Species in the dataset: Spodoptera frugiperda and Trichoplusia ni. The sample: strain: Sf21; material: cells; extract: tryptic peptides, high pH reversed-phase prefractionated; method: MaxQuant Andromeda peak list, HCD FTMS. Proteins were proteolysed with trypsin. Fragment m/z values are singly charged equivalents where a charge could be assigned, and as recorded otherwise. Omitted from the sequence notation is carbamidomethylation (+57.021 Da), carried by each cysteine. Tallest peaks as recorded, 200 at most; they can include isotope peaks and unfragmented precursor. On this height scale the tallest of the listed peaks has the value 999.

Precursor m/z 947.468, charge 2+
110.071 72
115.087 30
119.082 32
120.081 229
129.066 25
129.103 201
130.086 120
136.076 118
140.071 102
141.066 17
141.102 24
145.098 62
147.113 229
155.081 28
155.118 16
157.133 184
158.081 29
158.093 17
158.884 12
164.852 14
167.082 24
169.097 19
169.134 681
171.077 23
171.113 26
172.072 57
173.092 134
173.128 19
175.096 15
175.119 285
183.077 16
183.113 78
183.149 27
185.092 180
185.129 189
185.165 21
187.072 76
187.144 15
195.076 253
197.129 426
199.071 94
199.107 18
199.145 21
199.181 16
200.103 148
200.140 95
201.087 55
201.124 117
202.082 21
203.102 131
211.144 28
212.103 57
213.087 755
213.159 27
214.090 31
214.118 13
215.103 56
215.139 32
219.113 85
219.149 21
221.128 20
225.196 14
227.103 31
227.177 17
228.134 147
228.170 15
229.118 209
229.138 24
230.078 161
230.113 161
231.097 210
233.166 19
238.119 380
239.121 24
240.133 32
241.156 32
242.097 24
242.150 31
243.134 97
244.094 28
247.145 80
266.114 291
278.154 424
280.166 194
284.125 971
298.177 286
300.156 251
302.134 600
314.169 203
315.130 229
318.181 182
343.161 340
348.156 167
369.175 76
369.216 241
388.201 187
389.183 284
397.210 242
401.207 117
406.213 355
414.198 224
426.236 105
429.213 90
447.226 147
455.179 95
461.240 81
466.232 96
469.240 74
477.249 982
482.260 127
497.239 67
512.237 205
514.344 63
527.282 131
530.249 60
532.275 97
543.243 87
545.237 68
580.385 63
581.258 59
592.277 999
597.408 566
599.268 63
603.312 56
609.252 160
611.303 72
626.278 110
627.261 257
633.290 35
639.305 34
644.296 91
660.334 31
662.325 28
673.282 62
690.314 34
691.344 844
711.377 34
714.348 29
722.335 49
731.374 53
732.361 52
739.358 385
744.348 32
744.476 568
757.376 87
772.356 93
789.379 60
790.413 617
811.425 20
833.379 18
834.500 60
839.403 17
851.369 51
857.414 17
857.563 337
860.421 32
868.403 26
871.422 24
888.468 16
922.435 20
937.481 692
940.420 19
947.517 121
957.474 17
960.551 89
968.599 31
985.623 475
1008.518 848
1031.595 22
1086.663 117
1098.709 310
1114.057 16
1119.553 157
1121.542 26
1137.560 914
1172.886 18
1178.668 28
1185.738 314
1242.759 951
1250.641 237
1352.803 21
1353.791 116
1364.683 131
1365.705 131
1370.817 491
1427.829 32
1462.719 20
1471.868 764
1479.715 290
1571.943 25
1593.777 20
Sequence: ETALN[Deamidated]NLEAFVVDAQMK
Match confidence: 98%
Explained intensity: 56% | Cleavages seen: 15 of 16 | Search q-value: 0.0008
Ion assignments:
y1 +K	147.113
y2 +M	278.154
y3 +Q	406.213
y4 +A	477.249
y5 +D	592.277
y6 +V	691.344
y7 +V	790.413
y8 +F	937.481
y8++	469.240
y9 +A	1008.518
y10 +E	1137.560
y11 +L	1250.641
y12 +N	1364.683
y13 +N[Deamidated]	1479.715
b2 +ET	231.097
b3 +A	302.134
b5 +LN[Deamidated]	530.249
b7 +NL	757.376
y1-H2O	129.103
y1-NH3	130.086
y3-H2O	388.201
y3-NH3	389.183
y10-H2O	1119.553
b2-H2O	213.087
b3-H2O	284.125
b4-H2O	397.210
b5-H2O	512.237
b6-H2O	626.278
b6-NH3	627.261
b7-H2O	739.358
b8-H2O	868.403
b9-NH3	940.420
a2	203.102
TA-CO internal	145.098
TA-H2O internal	155.081
AL-CO internal	157.133
TA internal	173.092
EA-H2O internal	183.077
AL internal	185.129
DA internal	187.072
VV internal	199.145
AQ internal	200.103
NL-CO internal	200.140
EA internal	201.087
LN[Deamidated]-CO internal	201.124
N[Deamidated]N-CO internal	202.082
VD internal	215.103
LE-CO internal	215.139
AF internal	219.113
FV-CO internal	219.149
NL internal	228.134
LN[Deamidated] internal	229.118
N[Deamidated]N internal	230.078
LE internal	243.134
FV internal	247.145
ALN[Deamidated] internal	300.156
LEA internal	314.169
DAQ internal	315.130
AFV internal	318.181
LN[Deamidated]N internal	343.161
EAF internal	348.156
ALN[Deamidated]N internal	414.198
EAFV internal	447.226
LEAF internal	461.240
imm. F	120.081
b2-H2O M+1	214.090
NL internal M+1	229.138